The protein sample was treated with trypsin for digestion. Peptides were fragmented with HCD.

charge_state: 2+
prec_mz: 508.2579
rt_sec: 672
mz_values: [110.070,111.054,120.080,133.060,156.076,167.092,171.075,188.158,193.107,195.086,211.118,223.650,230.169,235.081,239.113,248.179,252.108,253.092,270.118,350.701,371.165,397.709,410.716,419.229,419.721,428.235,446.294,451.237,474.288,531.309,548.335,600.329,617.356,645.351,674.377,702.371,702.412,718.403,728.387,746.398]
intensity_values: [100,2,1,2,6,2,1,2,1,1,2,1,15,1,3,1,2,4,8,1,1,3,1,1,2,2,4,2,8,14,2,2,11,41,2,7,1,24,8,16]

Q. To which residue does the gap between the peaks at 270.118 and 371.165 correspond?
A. The difference is 101.047, which corresponds to threonine (T), residue mass 101.048.

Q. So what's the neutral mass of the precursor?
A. M = (m/z − 1.00728) × 2 = 1014.501 Da.

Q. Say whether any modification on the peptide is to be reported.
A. Yes. Modification entry: a TMT 6/10/11-plex tag on the N-terminus.

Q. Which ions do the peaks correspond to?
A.
110.070,immonium H
120.080,immonium F
133.060,y1+
211.118,internal TH-CO
230.169,cleaved tag
239.113,internal TH
252.108,y2-H2O+
253.092,y2-NH3+
270.118,y2+
371.165,y3+
446.294,a2+
474.288,b2+
531.309,b3+
617.356,a4+
645.351,b4+
718.403,a5+
728.387,b5-H2O+
746.398,b5+

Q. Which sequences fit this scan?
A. (tmt)-PFGNTHN (0.95)

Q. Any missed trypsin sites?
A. Zero missed sites.

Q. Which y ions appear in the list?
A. y1, y2 and y3.